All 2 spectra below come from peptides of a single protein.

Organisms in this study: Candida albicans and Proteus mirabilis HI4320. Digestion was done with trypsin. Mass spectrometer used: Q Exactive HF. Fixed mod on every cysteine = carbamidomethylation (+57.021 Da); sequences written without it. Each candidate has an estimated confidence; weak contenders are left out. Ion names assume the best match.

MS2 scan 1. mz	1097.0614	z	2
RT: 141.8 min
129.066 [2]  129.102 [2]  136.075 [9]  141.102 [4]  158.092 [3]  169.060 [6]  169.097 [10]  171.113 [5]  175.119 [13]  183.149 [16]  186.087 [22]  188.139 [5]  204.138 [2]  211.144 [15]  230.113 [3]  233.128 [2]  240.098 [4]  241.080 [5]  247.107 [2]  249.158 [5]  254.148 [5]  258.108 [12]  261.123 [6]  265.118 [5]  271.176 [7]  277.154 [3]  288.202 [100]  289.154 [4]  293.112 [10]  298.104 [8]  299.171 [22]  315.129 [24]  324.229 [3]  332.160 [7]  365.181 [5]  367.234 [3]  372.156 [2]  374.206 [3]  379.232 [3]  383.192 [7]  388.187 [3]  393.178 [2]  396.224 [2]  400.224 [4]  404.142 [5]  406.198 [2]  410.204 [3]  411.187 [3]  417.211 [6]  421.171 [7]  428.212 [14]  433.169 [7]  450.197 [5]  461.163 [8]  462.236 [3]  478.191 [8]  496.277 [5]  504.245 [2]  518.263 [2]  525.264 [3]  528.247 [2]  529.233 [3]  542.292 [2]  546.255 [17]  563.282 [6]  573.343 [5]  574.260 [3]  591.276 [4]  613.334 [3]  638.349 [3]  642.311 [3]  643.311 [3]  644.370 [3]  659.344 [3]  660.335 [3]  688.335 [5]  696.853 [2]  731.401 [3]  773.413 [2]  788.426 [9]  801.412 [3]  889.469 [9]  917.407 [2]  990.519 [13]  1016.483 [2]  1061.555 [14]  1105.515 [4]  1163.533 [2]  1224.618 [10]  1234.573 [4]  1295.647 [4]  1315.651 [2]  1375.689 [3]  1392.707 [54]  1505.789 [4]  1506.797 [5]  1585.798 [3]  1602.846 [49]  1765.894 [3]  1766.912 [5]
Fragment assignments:
175.119  y1 +R
288.202  y2 +L
644.370  y6
731.401  y7 +S
788.426  y8 +G
889.469  y9 +T
990.519  y10 +T
1061.555  y11 +A
1224.618  y12 +Y
1295.647  y13 +A
1392.707  y14 +P
696.853  y14++
1505.789  y15 +L
1602.846  y16 +P
1765.894  y17 +Y
171.113  b2 +IG
299.171  b3 +Q
428.212  b4 +E
591.276  b5 +Y
688.335  b6 +P
801.412  b7 +L
158.092  y1-NH3
1375.689  y14-NH3
410.204  b4-H2O
411.187  b4-NH3
271.176  a3
563.282  a5
660.335  a6
773.413  a7
129.066  AG internal
141.102  PA-CO internal
169.097  PA internal
183.149  PL-CO internal
186.087  GQ internal
211.144  PL internal
230.113  QE-CO internal
233.128  YP-CO internal
240.098  QE-H2O internal
258.108  QE internal
261.123  YP internal
265.118  EY-CO internal
293.112  EY internal
315.129  GQE internal
332.160  PAY internal
374.206  YPL internal
379.232  PLPA internal
421.171  QEY internal
478.191  GQEY internal
504.245  PAYAT internal
542.292  PLPAY internal
613.334  PLPAYA internal
136.075  immonium Y
1506.797  y15 M+1
1766.912  y17 M+1
Likeliest peptide: IGQEYPLPAYATTGSAGLDLR
Estimated probability: 99%

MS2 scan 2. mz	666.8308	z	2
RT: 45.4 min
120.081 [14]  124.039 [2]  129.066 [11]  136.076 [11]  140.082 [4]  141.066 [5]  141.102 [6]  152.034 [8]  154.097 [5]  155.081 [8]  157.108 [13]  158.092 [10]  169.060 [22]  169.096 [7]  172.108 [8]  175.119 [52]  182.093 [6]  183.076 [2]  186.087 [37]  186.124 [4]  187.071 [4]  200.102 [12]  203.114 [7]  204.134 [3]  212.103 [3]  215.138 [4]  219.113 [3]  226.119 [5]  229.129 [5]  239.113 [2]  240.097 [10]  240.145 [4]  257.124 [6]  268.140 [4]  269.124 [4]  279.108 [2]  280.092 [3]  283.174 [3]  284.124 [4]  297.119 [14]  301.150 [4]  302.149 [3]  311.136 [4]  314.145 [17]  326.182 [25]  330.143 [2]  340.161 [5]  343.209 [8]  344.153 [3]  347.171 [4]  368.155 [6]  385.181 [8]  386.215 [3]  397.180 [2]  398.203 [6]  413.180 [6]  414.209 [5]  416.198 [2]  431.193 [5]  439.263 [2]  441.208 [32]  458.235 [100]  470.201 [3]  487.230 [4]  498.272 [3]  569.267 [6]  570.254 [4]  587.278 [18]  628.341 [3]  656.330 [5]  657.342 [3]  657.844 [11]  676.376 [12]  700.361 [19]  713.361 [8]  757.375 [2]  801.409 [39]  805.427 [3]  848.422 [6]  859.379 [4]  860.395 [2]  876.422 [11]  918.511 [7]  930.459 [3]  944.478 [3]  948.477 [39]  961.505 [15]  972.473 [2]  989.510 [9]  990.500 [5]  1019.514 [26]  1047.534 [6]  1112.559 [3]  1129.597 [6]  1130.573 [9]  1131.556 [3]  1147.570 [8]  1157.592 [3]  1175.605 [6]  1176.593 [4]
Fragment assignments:
175.119  y1 +R
458.235  y4 +PGE
587.278  y5 +E
700.361  y6 +I
801.409  y7 +T
948.477  y8 +F
1019.514  y9 +A
1147.570  y10 +Q
186.087  b2 +GQ
314.145  b3 +Q
385.181  b4 +A
972.473  b9
157.108  y1-H2O
344.153  y3-NH3
441.208  y4-NH3
569.267  y5-H2O
570.254  y5-NH3
930.459  y8-H2O
169.060  b2-NH3
297.119  b3-NH3
368.155  b4-NH3
158.092  a2
944.478  a9
155.081  PG internal
172.108  QA-CO internal
187.071  GE internal
200.102  QA internal
215.138  TI internal
219.113  AF internal
229.129  QQ-CO internal
257.124  QQ internal
284.124  EPG internal
347.171  QAF internal
120.081  immonium F
Likeliest peptide: GQQAFTIEPGER
Estimated probability: 99%
Apparently also in the isolation window: RQELEGYLPAR/2 at m/z 666.36, with y3 343.209, b3 414.209, y6 676.376, b6 713.361, b7 876.422, b10 1157.592, y10 1175.605

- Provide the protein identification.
  Deoxyuridine 5'-triphosphate nucleotidohydrolase (dut, B4F0W6, Proteus mirabilis).

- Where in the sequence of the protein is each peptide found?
  IGQEYPLPAYATTGSAGLDLR (13-33), GQQAFTIEPGER (104-115).

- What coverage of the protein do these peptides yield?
  They cover 33 of 151 residues (22%).